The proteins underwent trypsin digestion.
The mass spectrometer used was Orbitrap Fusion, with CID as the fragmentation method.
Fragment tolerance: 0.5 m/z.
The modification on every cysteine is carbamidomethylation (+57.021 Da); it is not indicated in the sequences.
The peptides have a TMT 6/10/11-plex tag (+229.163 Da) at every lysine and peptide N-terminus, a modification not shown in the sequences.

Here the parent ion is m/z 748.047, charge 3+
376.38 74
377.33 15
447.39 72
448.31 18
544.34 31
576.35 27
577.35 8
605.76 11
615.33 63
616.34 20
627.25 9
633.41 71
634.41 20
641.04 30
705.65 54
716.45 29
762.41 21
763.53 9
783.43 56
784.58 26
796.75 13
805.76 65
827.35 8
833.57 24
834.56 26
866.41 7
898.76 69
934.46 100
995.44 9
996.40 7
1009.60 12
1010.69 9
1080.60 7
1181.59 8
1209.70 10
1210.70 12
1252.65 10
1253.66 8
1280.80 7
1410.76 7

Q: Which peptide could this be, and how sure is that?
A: DAQAPAPEAEAEAEGEAK
Estimated confidence: 99%

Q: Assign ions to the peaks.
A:
376.38 y1
377.33 y1 13C
447.39 y2
448.31 y2 13C
544.34 b3
576.35 y3
577.35 y3 13C
605.76 b10++
615.33 b4
616.34 b4 13C
633.41 y4
634.41 y4 13C
641.04 b11++
705.65 b12++
762.41 y5
763.53 y5 13C
783.43 b6
784.58 b6 13C
805.76 b14++
833.57 y6
898.76 b16++
1009.60 b8
1010.69 b8 13C
1080.60 b9
1181.59 a10
1209.70 b10
1252.65 a11
1280.80 b11

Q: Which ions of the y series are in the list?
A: y1, y2, y3, y4, y5 and y6.